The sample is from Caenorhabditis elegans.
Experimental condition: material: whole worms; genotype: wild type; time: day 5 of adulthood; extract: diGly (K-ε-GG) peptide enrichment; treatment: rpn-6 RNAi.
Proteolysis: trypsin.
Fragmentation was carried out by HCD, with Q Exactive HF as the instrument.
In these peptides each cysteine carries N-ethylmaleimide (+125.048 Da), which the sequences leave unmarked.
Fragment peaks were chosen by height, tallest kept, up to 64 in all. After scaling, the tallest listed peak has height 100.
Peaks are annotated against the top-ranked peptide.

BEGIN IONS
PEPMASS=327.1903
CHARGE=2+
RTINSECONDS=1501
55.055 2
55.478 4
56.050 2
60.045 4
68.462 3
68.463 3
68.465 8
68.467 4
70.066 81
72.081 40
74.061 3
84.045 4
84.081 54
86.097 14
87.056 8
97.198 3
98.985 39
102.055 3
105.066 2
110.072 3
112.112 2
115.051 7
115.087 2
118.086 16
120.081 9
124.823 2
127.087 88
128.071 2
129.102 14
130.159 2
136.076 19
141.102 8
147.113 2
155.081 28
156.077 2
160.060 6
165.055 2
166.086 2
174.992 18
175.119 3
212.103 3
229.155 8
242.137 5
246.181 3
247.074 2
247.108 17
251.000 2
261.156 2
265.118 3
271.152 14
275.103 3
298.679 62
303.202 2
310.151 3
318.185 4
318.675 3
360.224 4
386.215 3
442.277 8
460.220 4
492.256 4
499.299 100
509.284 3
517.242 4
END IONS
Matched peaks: y(2) = 229.155; y(4) = 442.277; y(5) = 499.299; y(6)(2+) = 298.679; b(2) = 155.081; b(3) = 212.103; a(2) = 127.087; prec-H2O(2+) = 318.185; prec-NH3(2+) = 318.675; int GG-CO = 87.056; int GG = 115.051; int GGR = 271.152; Imm-P = 70.066; Imm-L/I = 86.097
Assignment: GPGGRPL (60%); GPGGPLR (5%); GPGPLGR (5%)